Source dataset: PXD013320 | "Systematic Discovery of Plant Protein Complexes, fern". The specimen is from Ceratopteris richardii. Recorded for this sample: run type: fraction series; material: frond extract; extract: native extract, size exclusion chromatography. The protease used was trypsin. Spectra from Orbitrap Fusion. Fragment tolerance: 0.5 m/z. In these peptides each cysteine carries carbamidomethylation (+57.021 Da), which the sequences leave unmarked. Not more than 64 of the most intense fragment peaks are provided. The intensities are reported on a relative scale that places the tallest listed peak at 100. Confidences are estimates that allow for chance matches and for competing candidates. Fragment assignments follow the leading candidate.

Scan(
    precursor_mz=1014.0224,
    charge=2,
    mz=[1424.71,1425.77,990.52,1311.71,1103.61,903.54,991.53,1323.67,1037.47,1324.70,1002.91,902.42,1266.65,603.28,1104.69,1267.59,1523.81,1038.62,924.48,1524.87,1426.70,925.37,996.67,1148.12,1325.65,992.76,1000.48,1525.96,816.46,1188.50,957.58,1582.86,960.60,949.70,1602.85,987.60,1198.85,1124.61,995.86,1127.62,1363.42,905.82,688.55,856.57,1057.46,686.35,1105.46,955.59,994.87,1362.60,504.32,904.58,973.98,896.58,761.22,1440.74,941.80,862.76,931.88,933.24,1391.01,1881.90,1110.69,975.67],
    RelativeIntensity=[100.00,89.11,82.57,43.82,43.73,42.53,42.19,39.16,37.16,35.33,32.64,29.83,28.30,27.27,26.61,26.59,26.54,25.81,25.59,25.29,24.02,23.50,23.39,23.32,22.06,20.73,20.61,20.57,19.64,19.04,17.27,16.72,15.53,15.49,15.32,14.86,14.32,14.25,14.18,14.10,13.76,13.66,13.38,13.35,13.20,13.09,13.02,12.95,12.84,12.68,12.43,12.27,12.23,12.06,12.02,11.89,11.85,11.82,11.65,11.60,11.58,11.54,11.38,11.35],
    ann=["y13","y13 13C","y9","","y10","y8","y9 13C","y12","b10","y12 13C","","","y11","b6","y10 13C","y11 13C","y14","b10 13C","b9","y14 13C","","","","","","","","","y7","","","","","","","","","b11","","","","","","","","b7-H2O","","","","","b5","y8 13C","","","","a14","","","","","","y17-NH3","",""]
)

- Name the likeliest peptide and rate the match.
  AGDFLVTGYLSSEQLDLAK
Confidence: firm, 99%
Also possible: -

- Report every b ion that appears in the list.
  b5, b6, b9, b10 and b11.